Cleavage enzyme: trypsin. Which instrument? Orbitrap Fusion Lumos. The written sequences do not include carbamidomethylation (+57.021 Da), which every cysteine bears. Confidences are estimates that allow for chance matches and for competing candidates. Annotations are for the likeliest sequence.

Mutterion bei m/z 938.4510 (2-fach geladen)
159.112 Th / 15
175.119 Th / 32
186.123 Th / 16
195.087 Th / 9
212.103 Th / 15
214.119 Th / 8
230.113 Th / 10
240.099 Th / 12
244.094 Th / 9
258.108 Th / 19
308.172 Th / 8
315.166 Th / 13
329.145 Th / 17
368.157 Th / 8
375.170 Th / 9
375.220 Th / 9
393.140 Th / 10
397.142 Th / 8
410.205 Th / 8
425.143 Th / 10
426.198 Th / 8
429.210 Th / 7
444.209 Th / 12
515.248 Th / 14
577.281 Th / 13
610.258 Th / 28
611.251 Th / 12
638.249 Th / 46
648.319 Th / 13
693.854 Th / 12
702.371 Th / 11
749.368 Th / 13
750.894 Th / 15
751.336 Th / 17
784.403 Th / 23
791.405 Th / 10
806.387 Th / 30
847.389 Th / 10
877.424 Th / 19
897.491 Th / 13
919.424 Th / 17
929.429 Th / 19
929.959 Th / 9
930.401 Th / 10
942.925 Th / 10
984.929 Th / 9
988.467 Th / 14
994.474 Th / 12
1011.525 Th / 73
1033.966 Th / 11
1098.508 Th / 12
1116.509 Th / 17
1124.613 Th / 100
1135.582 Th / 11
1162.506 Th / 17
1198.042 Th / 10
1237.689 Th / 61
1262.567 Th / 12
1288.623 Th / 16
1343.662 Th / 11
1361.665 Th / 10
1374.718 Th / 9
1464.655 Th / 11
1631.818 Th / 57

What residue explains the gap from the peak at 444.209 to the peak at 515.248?
The gap is 71.039, which matches alanine (A), residue mass 71.037.

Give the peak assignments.
159.112 a2, 212.103 AGT-H2O internal, 230.113 AGT internal, 315.166 b3, 329.145 QEA internal, 375.220 y3, 426.198 b4-H2O, 444.209 b4, 515.248 b5, 577.281 y5, 648.319 y6, 749.368 y7, 806.387 y8, 877.424 y9, 988.467 y10-NH3, 1116.509 y11-NH3, 1262.567 y12, 1361.665 y13

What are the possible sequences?
SVQEAVEQQAGTASDDLK (confidence 0.99)

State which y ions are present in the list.
y3, y5, y6, y7, y8, y9, y12 and y13.

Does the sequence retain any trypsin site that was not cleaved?
No.

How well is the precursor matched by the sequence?
Theoretical m/z = 938.4502, thus error = +0.9 ppm.